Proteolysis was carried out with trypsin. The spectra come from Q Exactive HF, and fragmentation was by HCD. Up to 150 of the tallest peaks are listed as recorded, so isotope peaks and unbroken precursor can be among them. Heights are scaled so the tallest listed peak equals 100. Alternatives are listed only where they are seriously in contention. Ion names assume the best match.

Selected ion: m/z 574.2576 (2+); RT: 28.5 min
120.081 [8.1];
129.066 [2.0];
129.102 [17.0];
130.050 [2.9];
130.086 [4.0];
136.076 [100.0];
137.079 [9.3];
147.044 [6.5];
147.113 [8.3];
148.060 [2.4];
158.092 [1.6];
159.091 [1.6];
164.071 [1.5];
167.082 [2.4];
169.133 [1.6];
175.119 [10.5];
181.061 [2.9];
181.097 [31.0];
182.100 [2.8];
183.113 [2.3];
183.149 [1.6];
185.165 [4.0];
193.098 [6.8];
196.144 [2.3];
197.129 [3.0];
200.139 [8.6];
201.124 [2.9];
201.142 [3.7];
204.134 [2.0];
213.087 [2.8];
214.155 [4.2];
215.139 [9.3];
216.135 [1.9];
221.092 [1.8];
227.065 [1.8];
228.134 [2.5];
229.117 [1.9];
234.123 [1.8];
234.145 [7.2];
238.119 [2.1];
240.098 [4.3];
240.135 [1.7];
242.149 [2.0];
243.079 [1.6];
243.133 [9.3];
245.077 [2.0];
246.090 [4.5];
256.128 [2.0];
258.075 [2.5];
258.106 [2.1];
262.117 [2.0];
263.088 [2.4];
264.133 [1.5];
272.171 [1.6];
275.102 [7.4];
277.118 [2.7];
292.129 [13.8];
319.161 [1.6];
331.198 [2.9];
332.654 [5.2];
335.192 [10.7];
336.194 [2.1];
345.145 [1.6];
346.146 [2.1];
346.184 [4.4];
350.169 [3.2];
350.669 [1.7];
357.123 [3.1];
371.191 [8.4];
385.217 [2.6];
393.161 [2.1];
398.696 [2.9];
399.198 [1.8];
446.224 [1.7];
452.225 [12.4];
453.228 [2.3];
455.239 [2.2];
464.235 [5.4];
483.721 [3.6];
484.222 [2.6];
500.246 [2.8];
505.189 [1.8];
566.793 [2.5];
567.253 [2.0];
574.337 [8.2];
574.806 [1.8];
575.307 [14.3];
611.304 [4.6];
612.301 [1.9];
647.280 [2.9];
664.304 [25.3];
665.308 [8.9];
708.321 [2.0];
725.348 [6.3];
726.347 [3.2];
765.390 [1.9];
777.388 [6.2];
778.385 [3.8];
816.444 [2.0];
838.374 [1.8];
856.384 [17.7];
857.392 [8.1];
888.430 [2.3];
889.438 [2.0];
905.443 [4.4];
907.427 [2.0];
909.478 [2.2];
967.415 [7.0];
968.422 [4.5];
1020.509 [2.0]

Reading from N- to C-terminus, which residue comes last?
K = lysine.

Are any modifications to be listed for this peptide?
No, there is none to report.

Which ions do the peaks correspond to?
136.076 immonium Y, 856.384 y7, 129.102 y1-H2O, 292.129 b2, 335.192 y3, 137.079 immonium Y+i, 147.113 y1, 857.392 y7+i, 120.081 immonium F, 275.102 b2-NH3, 234.145 y2, 967.415 y8-NH3, 725.348 y6, 464.235 y4, 611.304 y5, 968.422 y8-NH3+i, 246.090 MN internal, 130.086 y1-NH3, 483.721 y8-H2O^2, 726.347 y6+i, 277.118 FE internal, 484.222 y8-H2O^2+i, 336.194 y3+i, 393.161 MNF internal, 262.117 NF internal, 708.321 y6-NH3, 216.135 y2-H2O, 234.123 NF-CO internal, 838.374 y7-H2O, 446.224 y4-H2O, 264.133 a2

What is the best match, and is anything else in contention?
1. YQMNFETSK (almost certain, 99%)